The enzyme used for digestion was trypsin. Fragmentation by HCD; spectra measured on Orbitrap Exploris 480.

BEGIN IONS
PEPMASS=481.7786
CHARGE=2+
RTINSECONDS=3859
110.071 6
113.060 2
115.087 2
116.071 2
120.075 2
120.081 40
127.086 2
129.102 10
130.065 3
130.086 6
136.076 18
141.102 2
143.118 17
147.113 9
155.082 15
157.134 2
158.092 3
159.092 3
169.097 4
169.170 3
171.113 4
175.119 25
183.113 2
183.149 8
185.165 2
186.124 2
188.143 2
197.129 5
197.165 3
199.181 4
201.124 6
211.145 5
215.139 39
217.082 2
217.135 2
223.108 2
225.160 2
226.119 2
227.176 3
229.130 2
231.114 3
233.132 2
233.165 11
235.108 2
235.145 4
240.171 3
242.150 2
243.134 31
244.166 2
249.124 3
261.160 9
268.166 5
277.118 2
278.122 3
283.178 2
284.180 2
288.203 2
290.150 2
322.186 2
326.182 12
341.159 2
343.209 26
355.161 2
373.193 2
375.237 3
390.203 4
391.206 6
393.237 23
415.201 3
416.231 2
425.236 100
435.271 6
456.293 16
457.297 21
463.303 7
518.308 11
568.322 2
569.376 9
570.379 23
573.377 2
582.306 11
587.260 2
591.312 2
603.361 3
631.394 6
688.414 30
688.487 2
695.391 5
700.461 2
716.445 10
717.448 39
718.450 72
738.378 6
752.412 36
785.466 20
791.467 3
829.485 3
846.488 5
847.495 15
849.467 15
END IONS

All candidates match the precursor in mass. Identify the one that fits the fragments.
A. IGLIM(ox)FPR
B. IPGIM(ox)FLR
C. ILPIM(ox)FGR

Select B (IPGIM(ox)FLR).

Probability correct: 0.99
Peak assignments:
m/z 120.081: immonium F
m/z 158.092: y1-NH3
m/z 175.119: y1
m/z 183.149: a2
m/z 211.145: b2
m/z 240.171: a3
m/z 268.166: b3
m/z 288.203: y2
m/z 393.237: y7-CH4SO++
m/z 415.201: PGIM(ox) internal
m/z 425.236: y7++
m/z 435.271: y3
m/z 518.308: y4-CH4SO
m/z 582.306: y4
m/z 631.394: y5-CH4SO
m/z 688.414: y6-CH4SO
m/z 695.391: y5
m/z 752.412: y6
m/z 785.466: y7-CH4SO
m/z 849.467: y7